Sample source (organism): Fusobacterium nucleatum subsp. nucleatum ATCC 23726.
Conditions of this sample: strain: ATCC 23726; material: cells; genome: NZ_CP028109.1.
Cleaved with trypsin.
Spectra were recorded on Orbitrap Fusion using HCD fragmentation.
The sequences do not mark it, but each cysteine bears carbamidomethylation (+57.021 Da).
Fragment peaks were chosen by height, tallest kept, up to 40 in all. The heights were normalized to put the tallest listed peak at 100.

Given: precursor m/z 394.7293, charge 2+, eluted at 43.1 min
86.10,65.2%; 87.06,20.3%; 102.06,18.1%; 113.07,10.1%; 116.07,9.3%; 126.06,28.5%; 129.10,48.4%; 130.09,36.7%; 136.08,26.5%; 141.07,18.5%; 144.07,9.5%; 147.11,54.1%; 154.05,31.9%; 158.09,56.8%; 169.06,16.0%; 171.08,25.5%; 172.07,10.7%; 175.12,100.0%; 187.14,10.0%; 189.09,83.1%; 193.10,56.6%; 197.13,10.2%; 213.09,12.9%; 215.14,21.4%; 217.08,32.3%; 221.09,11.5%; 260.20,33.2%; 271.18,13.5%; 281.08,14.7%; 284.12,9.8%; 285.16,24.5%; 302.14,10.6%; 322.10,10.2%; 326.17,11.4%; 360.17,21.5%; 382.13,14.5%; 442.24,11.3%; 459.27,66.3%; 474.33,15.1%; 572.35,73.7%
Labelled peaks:
- 147.11: y1
- 260.20: y2
- 474.33: y4
- 129.10: y1-18
- 130.09: y1-17
- 169.06: b2-17
- 87.06: a1
- 158.09: a2
- 284.12: internal AET-18
- 302.14: internal AET
- 86.10: immonium L/I
- 102.06: immonium E
Putative IDs: {"NAETLIK": "95%"}
Molecular formula: C34H61N9O12
Calculated monoisotopic mass: 787.4440 Da
Mass error: +0.1 ppm
Explained intensity: 33%
Bonds covered: 3 of 6
Organism: Fusobacterium nucleatum
Stretches of unproven order: N1-E3, T4-L5